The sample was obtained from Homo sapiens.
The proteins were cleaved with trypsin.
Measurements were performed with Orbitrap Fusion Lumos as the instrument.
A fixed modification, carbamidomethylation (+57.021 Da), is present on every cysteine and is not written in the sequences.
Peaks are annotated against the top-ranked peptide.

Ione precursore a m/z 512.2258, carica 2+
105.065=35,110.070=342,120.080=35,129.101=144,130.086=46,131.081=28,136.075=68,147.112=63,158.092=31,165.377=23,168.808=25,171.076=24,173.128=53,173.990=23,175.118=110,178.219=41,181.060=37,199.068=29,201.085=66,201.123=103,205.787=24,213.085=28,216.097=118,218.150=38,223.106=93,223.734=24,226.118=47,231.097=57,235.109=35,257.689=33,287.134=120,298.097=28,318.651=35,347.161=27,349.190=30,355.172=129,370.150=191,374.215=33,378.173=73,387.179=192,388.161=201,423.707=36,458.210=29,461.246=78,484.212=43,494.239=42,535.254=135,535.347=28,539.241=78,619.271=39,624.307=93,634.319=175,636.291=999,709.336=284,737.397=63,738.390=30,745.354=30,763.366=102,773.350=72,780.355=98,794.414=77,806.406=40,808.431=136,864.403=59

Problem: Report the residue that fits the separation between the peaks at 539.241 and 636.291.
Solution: Peak-to-peak difference 97.050; matches proline (P), residue mass 97.053.

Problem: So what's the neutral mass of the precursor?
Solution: Neutral mass: 1022.437 Da; formula: (m/z − 1.00728) × 2.

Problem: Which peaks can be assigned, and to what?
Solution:
* 110.070 = imm(H)
* 120.080 = imm(F)
* 136.075 = imm(Y)
* 158.092 = y1-NH3
* 175.118 = y1
* 223.106 = a2
* 318.651 = y5(2+)
* 370.150 = b3-H2O
* 387.179 = y6(2+)
* 388.161 = b3
* 539.241 = y4
* 619.271 = y5-NH3
* 636.291 = y5
* 773.350 = y6

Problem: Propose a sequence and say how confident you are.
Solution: SYHPGCFR
Posterior probability: 95%

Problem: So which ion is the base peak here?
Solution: The signal at m/z 636.291 is annotated y5: the last 5 residues (PGCFR), charge 1+.

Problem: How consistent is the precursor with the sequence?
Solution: The calculated m/z equals 512.2269; accordingly, the error equals -2.1 ppm.

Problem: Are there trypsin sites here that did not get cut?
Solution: Zero.